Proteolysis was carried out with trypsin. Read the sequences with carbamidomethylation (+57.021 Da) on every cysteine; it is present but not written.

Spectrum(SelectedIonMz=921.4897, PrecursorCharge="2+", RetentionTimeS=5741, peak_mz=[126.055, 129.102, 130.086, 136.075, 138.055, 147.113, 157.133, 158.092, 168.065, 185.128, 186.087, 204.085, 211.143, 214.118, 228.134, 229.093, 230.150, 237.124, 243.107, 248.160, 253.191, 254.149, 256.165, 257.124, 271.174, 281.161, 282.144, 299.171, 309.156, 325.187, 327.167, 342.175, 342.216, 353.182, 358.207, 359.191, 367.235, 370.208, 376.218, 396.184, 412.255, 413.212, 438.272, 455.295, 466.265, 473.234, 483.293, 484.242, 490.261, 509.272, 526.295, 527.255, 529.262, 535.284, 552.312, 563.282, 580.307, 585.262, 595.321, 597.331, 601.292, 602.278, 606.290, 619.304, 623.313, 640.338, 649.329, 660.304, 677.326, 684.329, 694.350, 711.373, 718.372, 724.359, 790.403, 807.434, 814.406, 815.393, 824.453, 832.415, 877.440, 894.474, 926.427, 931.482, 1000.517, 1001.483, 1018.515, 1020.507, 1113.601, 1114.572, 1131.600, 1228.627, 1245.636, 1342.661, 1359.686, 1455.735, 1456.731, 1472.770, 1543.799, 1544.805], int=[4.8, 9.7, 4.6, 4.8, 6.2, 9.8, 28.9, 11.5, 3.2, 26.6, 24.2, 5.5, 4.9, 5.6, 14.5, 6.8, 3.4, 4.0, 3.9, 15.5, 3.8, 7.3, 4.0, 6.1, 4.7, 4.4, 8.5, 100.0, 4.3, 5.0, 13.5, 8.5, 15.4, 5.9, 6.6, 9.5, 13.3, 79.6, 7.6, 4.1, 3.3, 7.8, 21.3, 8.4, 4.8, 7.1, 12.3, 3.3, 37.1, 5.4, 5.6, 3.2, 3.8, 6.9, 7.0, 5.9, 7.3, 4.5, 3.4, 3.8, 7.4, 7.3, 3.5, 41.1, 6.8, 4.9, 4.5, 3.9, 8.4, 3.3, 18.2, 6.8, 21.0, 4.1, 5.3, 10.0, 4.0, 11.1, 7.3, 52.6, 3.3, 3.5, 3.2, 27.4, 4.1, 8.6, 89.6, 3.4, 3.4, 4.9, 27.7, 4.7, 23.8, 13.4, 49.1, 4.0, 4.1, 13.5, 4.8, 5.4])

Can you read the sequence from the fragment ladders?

The precursor, m/z 921.4897 with charge state 2+, has neutral mass 1840.965 Da.

y-ion series, C-terminus onward, starting at 19.018 (water plus a proton):
y1 147.113: +128.095 = K
y2 248.160: +101.047 = T
y3 376.218: +128.058 = Q
y4 490.261: +114.043 = N
y5 619.304: +129.043 = E
y6 718.372: +99.068 = V
y7 832.415: +114.043 = N
y8 931.482: +99.067 = V
y9 1018.515: +87.033 = S
y10 1131.600: +113.085 = L/I
y11 1245.636: +114.036 = N
y12 1359.686: +114.050 = N
y13 1472.770: +113.084 = L/I
y14 1543.799: +71.029 = A
Final y -> MH+: 298.17 = a gap (residues unknown)

b series | from N-terminus | start H+ (1.007):
b2 185.128: +184.121 = possibly A + L/I (order not shown)
b3 299.171: +114.043 = N
b4 370.208: +71.037 = A
b5 483.293: +113.085 = L/I
b6 597.331: +114.038 = N
b7 711.373: +114.042 = N
b8 824.453: +113.080 = L/I

The steps fix <gap 184.121>NALNNLSVNVENQTK, where a mass stands for residues that they leave open. Any L could be I.

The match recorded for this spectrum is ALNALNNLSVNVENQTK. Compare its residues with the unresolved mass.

AL weighs 184.121, for the gap of 184.121.
Whole peptide: calculated 1840.964 Da, measured 1840.965.

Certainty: 0.99
What each peak is: 129.102: y1-H2O | 130.086: y1-NH3 | 147.113: y1 | 157.133: a2 | 158.092: internal NA-CO | 185.128: b2 | 186.087: internal NA | 214.118: internal VN | 228.134: internal LN | 229.093: internal NN | 230.150: y2-H2O | 243.107: internal NQ | 248.160: y2 | 271.174: a3 | 281.161: b3-H2O | 282.144: b3-NH3 | 299.171: b3 | 342.175: internal LNN | 353.182: b4-NH3 | 358.207: y3-H2O | 359.191: y3-NH3 | 370.208: b4 | 376.218: y3 | 412.255: internal LNAL | 413.212: internal NALN | 455.295: a5 | 466.265: b5-NH3 | 473.234: y4-NH3 | 483.293: b5 | 490.261: y4 | 580.307: b6-NH3 | 597.331: b6 | 601.292: y5-H2O | 602.278: y5-NH3 | 619.304: y5 | 694.350: b7-NH3 | 711.373: b7 | 718.372: y6 | 807.434: b8-NH3 | 814.406: y7-H2O | 815.393: y7-NH3 | 824.453: b8 | 832.415: y7 | 894.474: b9-NH3 | 931.482: y8 | 1001.483: y9-NH3 | 1018.515: y9 | 1114.572: y10-NH3 | 1131.600: y10 | 1245.636: y11 | 1342.661: y12-NH3 | 1359.686: y12 | 1455.735: y13-NH3 | 1456.731: y13-NH3 isotope | 1472.770: y13 | 1543.799: y14 | 1544.805: y14 isotope